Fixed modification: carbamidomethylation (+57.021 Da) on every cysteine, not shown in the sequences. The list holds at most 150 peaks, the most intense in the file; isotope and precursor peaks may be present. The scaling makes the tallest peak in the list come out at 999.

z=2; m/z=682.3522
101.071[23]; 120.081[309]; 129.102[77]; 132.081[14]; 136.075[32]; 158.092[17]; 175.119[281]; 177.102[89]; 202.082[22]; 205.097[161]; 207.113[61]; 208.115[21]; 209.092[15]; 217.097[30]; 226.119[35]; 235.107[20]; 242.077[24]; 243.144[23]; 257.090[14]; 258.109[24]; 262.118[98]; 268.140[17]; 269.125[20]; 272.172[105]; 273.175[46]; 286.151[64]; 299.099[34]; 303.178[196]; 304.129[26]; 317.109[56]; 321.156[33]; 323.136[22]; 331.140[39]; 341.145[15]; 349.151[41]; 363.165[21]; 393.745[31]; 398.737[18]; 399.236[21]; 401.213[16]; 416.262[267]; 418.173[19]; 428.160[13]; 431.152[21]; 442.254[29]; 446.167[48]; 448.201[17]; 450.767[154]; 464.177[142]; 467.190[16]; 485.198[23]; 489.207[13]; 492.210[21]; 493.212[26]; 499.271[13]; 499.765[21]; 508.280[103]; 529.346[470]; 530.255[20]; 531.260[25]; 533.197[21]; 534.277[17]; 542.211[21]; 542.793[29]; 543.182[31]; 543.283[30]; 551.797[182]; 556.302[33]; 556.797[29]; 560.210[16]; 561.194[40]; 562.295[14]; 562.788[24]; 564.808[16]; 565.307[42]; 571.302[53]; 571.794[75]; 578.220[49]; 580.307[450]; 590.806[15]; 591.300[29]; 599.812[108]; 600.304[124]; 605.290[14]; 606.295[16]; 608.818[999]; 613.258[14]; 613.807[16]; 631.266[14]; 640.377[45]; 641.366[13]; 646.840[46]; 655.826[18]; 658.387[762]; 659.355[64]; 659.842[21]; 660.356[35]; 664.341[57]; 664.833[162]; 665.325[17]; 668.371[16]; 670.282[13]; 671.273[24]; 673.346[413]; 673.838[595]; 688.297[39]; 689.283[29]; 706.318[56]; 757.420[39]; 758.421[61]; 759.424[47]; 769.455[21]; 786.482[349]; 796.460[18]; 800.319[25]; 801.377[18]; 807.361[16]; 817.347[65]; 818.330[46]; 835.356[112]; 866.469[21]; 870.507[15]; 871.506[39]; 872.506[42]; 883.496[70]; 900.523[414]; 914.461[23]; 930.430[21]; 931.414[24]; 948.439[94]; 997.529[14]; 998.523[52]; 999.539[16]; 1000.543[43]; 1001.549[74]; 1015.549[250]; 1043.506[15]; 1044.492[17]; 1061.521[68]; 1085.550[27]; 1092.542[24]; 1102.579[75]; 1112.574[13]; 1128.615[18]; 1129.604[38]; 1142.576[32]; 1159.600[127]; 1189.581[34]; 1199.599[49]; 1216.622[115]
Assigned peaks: 101.07 [immonium Q], 120.08 [immonium F], 158.09 [y1-NH3], 175.12 [y1], 177.10 [a2], 202.08 [internal-GGS], 205.10 [b2], 243.14 [internal-NK], 262.12 [b3], 286.15 [y2-NH3], 299.10 [internal-SDN-H2O], 303.18 [y2], 317.11 [internal-SDN], 321.16 [a4], 331.14 [b4-H2O], 349.15 [b4], 393.75 [y6(2+)], 399.24 [y3-NH3], 416.26 [y3], 442.25 [y7-NH3(2+)], 446.17 [b5-H2O], 450.77 [y7(2+)], 464.18 [b5], 499.27 [y8-H2O(2+)], 499.77 [y8-NH3(2+)], 508.28 [y8(2+)], 529.35 [y4], 542.79 [y9-H2O(2+)], 543.28 [y9-NH3(2+)], 551.80 [y9(2+)], 560.21 [b6-H2O], 561.19 [b6-NH3], 571.30 [y10-H2O(2+)], 571.79 [y10-NH3(2+)], 578.22 [b6], 580.31 [y10(2+)], 599.81 [y11-H2O(2+)], 600.30 [y11-NH3(2+)], 608.82 [y11(2+)], 640.38 [y5-H2O], 641.37 [y5-NH3], 658.39 [y5], 673.35 [precursor-H2O(2+)], 673.84 [precursor-NH3(2+)], 689.28 [b7-NH3], 706.32 [b7], 769.46 [y6-NH3], 786.48 [y6], 807.36 [a8], 817.35 [b8-H2O], 818.33 [b8-NH3], 835.36 [b8], 883.50 [y7-NH3], 900.52 [y7], 930.43 [b9-H2O], 931.41 [b9-NH3], 948.44 [b9], 998.52 [y8-NH3], 1015.55 [y8], 1043.51 [b10-H2O], 1044.49 [b10-NH3], 1061.52 [b10], 1085.55 [y9-NH3], 1102.58 [y9], 1142.58 [y10-NH3], 1159.60 [y10], 1189.58 [b11], 1199.60 [y11-NH3], 1216.62 [y11]
Match: FGGSDNKELLQR
ID confidence: high, 99%
Modified residues: none
Formula: C58H94N18O20
Precursor error: +0.5 ppm
Explained intensity: 79%
Backbone bonds with an ion: 11 of 11
Source protein: Chalcone isomerase domain-containing protein (KIW84_032202, A0A9D4XV48)
Location: 194-205
Taxon: Pisum sativum
Residues whose order the peaks leave open: none
Another precursor seems to contribute: AYQELVKEEPR [z=2] - 235.11 [b2], 272.17 [y2], 363.17 [b3], 401.21 [y3], 492.21 [b4], 530.26 [y4], 605.29 [b5], 757.42 [y6], 870.51 [y7], 999.54 [y8]

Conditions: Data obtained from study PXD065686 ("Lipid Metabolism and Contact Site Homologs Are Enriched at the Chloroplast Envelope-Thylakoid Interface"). The biological source of the sample is Lathyrus oleraceus. The sample: material: chloroplast membrane fraction; extract: sucrose gradient membrane fraction, in-gel tryptic digest. The proteins had been digested by trypsin. MS/MS acquired on Orbitrap Eclipse.